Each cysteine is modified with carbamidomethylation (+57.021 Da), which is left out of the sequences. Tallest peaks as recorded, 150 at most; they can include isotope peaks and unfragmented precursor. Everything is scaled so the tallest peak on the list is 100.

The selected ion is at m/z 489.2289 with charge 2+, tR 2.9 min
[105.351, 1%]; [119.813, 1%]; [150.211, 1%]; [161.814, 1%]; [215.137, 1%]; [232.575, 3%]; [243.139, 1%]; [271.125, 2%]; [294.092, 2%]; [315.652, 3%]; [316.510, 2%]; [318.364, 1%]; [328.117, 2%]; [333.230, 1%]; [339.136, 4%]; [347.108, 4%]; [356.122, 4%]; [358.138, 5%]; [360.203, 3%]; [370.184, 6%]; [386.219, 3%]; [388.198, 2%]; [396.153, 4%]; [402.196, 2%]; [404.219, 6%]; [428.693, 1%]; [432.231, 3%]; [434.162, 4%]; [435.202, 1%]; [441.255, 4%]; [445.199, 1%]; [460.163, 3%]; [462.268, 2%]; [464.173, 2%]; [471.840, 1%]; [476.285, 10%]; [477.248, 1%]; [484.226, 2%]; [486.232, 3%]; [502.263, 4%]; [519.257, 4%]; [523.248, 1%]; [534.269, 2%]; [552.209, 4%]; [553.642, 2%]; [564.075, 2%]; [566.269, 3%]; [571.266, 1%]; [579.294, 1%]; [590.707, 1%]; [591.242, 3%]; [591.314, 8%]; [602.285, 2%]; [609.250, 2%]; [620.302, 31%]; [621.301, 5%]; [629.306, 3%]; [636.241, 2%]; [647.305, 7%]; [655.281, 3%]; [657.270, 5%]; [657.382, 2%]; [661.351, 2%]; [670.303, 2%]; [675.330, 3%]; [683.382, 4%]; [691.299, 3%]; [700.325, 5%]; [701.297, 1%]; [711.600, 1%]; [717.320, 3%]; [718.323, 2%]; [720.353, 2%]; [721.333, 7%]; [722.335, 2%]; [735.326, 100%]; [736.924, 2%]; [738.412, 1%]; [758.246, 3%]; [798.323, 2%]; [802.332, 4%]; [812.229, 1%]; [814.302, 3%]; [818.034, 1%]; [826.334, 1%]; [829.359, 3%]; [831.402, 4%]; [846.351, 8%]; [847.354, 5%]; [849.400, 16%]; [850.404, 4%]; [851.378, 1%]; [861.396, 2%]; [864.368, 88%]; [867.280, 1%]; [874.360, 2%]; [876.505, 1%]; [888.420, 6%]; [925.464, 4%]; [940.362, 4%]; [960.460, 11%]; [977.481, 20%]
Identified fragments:
404.219 → y3+ +QTR
519.257 → y4+ +D
620.302 → y5+ +T
735.326 → y6+ +D
864.368 → y7+ +E
386.219 → y3-H2O+
602.285 → y5-H2O+
717.320 → y6-H2O+
846.351 → y7-H2O+
215.137 → a2+
621.301 → y5+ M+1
718.323 → y6-H2O+ M+1
847.354 → y7-H2O+ M+1
Candidate: IEDTDQTR
Match confidence: secure, 99%
Other candidates: n/a
PTMs: none; Calculated monoisotopic mass: 976.4462 Da; Precursor error: -3.0 ppm; Explained intensity: 49%; Backbone bonds with an ion: 5 of 7; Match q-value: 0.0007; Protein: Glutamate--tRNA ligase (gltX, A5FL73); Residues: 43-50; Species: Flavobacterium johnsoniae; Residues the ladder does not order: Q6-R8

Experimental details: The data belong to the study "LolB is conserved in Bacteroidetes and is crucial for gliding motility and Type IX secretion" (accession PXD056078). The sample derives from Flavobacterium johnsoniae. enzyme=trypsin. Recorded on timsTOF Pro.